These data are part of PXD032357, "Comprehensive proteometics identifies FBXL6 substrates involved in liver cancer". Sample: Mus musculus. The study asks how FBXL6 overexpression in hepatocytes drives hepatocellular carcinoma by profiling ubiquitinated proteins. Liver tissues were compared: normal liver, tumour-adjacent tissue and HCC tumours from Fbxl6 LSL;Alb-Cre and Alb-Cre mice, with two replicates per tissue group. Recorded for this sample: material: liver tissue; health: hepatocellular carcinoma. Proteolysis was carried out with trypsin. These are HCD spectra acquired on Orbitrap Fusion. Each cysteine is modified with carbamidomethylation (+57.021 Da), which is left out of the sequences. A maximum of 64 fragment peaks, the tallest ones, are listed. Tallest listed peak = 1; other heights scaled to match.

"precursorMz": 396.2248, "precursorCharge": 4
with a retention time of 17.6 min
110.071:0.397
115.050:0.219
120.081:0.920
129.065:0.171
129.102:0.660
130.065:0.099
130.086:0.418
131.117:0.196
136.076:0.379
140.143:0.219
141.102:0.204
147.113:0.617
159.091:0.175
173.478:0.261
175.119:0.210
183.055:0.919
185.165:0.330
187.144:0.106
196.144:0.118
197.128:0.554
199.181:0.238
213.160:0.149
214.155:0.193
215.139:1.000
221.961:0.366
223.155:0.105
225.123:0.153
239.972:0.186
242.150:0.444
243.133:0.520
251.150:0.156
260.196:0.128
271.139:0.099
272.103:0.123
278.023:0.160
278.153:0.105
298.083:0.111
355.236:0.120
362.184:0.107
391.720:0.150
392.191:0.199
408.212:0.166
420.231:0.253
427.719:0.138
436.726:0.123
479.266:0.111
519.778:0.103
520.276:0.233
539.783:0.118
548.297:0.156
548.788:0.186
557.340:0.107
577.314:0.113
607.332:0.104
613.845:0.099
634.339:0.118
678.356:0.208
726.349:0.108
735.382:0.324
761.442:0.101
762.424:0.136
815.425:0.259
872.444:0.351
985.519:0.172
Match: LEILQIHTK[GG]NMK (0.99)
PTMs: a diglycine remnant of ubiquitin on K9 | Elemental formula: C69H120N20O20S | Calculated monoisotopic mass: 1580.8708 Da | Error: -0.5 ppm | Backbone bonds with an ion: 9 of 11 | Taxon: Mus musculus | Precursor neutral mass: 1580.870 Da | Order not fixed by the main ion series: L1-E2, L4-Q5
Ion assignments:
110.071:0.397 H immonium
115.050:0.219 unknown
120.081:0.920 unknown
129.065:0.171 unknown
129.102:0.660 y1-H2O
130.065:0.099 unknown
130.086:0.418 y1-NH3
131.117:0.196 unknown
136.076:0.379 unknown
140.143:0.219 unknown
141.102:0.204 unknown
147.113:0.617 y1
159.091:0.175 unknown
173.478:0.261 unknown
175.119:0.210 unknown
183.055:0.919 unknown
185.165:0.330 unknown
187.144:0.106 unknown
196.144:0.118 unknown
197.128:0.554 unknown
199.181:0.238 unknown
213.160:0.149 unknown
214.155:0.193 unknown
215.139:1.000 a2
221.961:0.366 unknown
223.155:0.105 unknown
225.123:0.153 b2-H2O
239.972:0.186 unknown
242.150:0.444 unknown
243.133:0.520 b2
251.150:0.156 unknown
260.196:0.128 unknown
271.139:0.099 unknown
272.103:0.123 unknown
278.023:0.160 unknown
278.153:0.105 y2
298.083:0.111 unknown
355.236:0.120 internal-ILQ
362.184:0.107 unknown
391.720:0.150 precursor-H2O^4
392.191:0.199 y3
408.212:0.166 unknown
420.231:0.253 unknown
427.719:0.138 y6-H2O^2
436.726:0.123 y6^2
479.266:0.111 b11^3
519.778:0.103 unknown
520.276:0.233 unknown
539.783:0.118 unknown
548.297:0.156 y8-H2O^2
548.788:0.186 y8-NH3^2
557.340:0.107 unknown
577.314:0.113 unknown
607.332:0.104 unknown
613.845:0.099 y9^2
634.339:0.118 y4
678.356:0.208 unknown
726.349:0.108 unknown
735.382:0.324 y5
761.442:0.101 unknown
762.424:0.136 unknown
815.425:0.259 unknown
872.444:0.351 y6
985.519:0.172 y7